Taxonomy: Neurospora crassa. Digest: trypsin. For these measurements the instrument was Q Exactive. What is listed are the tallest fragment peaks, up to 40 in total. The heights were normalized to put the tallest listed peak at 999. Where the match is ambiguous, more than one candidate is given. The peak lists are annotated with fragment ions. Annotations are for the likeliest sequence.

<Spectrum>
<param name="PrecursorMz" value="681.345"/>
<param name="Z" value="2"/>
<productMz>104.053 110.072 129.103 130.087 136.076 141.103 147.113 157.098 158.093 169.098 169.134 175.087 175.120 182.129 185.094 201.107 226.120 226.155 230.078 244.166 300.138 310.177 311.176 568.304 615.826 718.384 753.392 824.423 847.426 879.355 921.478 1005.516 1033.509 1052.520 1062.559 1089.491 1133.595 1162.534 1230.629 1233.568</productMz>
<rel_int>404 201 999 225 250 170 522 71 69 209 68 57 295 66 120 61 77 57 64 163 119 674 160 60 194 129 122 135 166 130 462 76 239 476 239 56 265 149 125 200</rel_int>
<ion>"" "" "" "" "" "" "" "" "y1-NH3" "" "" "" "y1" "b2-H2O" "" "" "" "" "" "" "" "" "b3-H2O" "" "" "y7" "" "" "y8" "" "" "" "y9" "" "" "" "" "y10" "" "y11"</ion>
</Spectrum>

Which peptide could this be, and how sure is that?
KAEWESLQAGSR
Chance of being right: 99%

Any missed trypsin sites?
Cleavage was missed after K1, for a total of 1.